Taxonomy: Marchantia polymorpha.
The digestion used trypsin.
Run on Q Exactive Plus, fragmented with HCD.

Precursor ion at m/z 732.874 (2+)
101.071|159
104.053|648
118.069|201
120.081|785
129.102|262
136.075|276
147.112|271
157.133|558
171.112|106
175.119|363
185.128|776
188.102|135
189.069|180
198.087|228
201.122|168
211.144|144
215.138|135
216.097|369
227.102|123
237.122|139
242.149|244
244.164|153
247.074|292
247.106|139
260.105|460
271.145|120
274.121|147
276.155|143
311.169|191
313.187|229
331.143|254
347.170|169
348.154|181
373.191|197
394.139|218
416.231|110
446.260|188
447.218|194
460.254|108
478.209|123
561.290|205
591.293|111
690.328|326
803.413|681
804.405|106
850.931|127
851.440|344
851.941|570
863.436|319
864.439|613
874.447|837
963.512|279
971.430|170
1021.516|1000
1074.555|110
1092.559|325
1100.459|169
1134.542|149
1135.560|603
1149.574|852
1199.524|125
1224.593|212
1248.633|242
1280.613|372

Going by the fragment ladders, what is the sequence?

Precursor at m/z 732.874 and 2+, hence neutral mass 1463.733 Da.

The y series is read from the C-terminus and starts from water plus a proton (19.018):
y1 147.112: +128.094 = K
y2 276.155: +129.043 = E
y4 446.260: +170.105 = a gap, perhaps A + V, or G + L/I
y5 561.290: +115.030 = D
y6 690.328: +129.038 = E
y7 803.413: +113.085 = L/I
y8 874.447: +71.034 = A
y9 1021.516: +147.069 = F
y10 1092.559: +71.043 = A
y11 1149.574: +57.015 = G
y12 1280.613: +131.039 = M
Last y -> MH+ (whole peptide): 184.13 = a gap, perhaps A + L/I

b series, read from the N-terminus, beginning at a proton (1.007):
b2 185.128: +184.121 = a gap, perhaps A + L/I
b4 373.191: +188.063 = a gap, perhaps G + M, or S + T
b6 591.293: +218.102 = a gap, perhaps A + F

Result: {184.121}MGAFALED{170.105}EK, incomplete where a mass is shown. L is written for L/I.

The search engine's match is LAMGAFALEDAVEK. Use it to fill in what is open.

The gap of 184.121 is LA, calculated 184.121.
The gap of 170.105 is AV, calculated 170.106.
The peptide's calculated mass is 1463.733 Da.

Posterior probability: 0.99
Interpreted peaks: 147.112 -> y1+; 276.155 -> y2+; 446.260 -> y4+; 561.290 -> y5+; 690.328 -> y6+; 803.413 -> y7+; 874.447 -> y8+; 1021.516 -> y9+; 1092.559 -> y10+; 1149.574 -> y11+; 1280.613 -> y12+; 185.128 -> b2+; 373.191 -> b4+; 591.293 -> b6+; 129.102 -> y1-H2O+; 157.133 -> a2+; 171.112 -> internal AV; 189.069 -> internal MG; 260.105 -> internal AMG; 331.143 -> internal AMGA; 347.170 -> internal GAFA; 104.053 -> Imm-M; 120.081 -> Imm-F